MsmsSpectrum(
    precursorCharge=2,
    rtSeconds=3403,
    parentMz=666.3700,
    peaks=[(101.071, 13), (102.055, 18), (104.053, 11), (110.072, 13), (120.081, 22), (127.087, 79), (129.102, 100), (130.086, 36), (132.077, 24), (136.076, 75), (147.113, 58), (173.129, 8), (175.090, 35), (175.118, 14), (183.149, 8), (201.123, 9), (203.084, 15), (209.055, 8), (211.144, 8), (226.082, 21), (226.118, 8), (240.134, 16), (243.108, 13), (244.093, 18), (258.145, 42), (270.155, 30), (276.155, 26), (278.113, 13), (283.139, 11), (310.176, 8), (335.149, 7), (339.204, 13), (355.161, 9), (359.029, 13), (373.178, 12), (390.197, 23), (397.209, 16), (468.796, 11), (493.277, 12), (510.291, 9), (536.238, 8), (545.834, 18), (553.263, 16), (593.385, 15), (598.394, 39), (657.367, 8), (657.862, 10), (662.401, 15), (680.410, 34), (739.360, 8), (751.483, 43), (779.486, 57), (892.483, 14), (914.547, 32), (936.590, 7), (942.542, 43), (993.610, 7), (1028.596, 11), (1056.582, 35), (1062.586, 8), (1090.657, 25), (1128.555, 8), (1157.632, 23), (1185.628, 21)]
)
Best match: (+42.01)-ARPLLSVYNEK - firm
Modified residues: acetylation on the N-terminus
Formula: C60H98N16O18
Calculated monoisotopic mass: 1330.7245 Da
Explained intensity: 64%
Backbone bonds with an ion: 7 of 10
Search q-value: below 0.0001
Source protein: Large ribosomal subunit protein uL4 C-terminal domain-containing protein (DPMN_106586, A0A9D4QJX5)
Residues: 2-12
Taxon: Dreissena polymorpha
Precursor neutral mass: 1330.725 Da
Annotated peaks:
102.055	imm(E)
129.102	y(1)-H2O
130.086	y(1)-NH3
136.076	imm(Y)
147.113	y(1)
173.129	LS-CO internal
183.149	PL-CO internal
201.123	LS internal
211.144	PL internal
226.082	NE-H2O internal
244.093	NE internal
258.145	y(2)-H2O
270.155	b(2)
276.155	y(2)
278.113	YN internal
373.178	y(3)-NH3
390.197	y(3)
536.238	y(4)-NH3
553.263	y(4)
593.385	b(5)
657.367	precursor-H2O(2+)
657.862	precursor-NH3(2+)
662.401	b(6)-H2O
680.410	b(6)
739.360	y(6)
751.483	a(7)
779.486	b(7)
914.547	a(8)
942.542	b(8)
1028.596	a(9)
1056.582	b(9)
1062.586	y(9)
1157.632	a(10)
1185.628	b(10)

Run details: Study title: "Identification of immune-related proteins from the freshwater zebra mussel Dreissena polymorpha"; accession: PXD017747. Material from Dreissena polymorpha was analysed. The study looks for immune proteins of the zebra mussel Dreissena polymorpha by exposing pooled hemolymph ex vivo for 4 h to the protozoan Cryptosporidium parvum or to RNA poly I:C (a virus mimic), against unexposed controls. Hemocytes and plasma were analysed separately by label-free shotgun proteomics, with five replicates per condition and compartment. Peptides were generated by digestion with trypsin. Run on Q Exactive HF.